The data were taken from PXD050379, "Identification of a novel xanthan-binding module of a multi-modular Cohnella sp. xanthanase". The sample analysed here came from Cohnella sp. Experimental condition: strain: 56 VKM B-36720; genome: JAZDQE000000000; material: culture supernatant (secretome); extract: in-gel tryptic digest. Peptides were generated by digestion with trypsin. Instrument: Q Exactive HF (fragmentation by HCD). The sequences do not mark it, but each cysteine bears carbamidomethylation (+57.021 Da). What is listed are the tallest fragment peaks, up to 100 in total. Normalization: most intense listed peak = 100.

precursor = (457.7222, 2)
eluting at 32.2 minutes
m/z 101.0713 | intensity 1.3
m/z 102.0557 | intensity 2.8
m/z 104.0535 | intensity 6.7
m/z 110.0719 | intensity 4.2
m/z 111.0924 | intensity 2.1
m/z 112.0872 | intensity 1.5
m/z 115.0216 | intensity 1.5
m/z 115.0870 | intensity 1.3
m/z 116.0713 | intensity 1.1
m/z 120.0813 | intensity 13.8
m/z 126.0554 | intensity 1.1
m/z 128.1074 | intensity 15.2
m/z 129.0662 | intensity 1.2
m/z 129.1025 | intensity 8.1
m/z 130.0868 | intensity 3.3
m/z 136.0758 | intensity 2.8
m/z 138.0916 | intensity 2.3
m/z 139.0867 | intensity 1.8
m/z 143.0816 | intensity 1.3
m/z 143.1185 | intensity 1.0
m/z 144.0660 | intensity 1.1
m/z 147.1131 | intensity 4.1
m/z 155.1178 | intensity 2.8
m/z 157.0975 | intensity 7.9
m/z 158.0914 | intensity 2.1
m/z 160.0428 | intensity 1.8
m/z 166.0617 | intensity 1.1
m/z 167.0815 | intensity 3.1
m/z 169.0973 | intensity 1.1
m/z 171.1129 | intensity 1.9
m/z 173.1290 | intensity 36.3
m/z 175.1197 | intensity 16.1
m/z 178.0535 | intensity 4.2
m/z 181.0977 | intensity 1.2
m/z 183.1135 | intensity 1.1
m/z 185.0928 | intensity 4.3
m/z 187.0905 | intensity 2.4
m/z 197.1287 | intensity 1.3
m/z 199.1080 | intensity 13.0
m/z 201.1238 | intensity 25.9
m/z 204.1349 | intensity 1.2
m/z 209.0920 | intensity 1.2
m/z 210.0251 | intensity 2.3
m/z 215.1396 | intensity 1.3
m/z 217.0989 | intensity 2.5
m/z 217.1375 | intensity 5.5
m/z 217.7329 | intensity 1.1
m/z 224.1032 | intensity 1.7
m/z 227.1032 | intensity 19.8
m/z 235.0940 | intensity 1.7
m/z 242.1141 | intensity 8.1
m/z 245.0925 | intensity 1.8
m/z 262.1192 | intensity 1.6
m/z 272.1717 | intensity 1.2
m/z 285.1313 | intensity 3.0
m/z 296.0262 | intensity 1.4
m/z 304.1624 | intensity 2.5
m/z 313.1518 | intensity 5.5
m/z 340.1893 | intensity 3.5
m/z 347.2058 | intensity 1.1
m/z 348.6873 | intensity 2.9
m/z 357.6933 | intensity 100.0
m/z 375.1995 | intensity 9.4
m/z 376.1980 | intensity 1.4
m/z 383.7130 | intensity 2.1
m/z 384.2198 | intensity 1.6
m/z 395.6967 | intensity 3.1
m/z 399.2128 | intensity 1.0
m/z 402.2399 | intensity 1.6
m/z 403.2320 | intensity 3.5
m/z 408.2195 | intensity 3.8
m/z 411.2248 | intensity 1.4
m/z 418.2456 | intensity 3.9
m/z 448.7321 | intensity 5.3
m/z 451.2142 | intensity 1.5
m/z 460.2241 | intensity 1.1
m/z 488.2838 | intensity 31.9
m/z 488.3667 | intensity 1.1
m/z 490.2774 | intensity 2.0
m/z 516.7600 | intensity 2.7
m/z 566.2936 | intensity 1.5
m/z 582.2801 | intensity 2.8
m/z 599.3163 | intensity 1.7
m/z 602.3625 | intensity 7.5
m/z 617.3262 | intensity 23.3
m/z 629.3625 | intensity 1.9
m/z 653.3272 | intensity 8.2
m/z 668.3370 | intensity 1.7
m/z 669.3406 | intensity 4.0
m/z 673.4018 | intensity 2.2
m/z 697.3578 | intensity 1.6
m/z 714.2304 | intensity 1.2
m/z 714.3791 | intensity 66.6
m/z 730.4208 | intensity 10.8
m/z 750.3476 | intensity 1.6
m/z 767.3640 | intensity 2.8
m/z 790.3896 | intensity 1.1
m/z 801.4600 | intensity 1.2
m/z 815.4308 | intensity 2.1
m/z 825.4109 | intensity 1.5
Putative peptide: FNSYVER
Estimated probability: 0.90
Alternative assignments: none close
Modifications: none
Calculated mass: 913.4294 Da
Precursor mass error: +0.5 ppm
Backbone bonds with an ion: 6 of 6
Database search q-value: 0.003
From protein: S-layer homology domain-containing protein (KB449_33190, A0ABT6TSL8)
Protein positions: 1608-1614
Ions assigned:
102.0557 → imm(E)
112.0872 → imm(R-17)
120.0813 → imm(F)
136.0758 → imm(Y)
158.0914 → y1-17
175.1197 → y1
245.0925 → b2-17
262.1192 → b2
304.1624 → y2
403.2320 → y3
566.2936 → y4
653.3272 → y5
750.3476 → y6-17
767.3640 → y6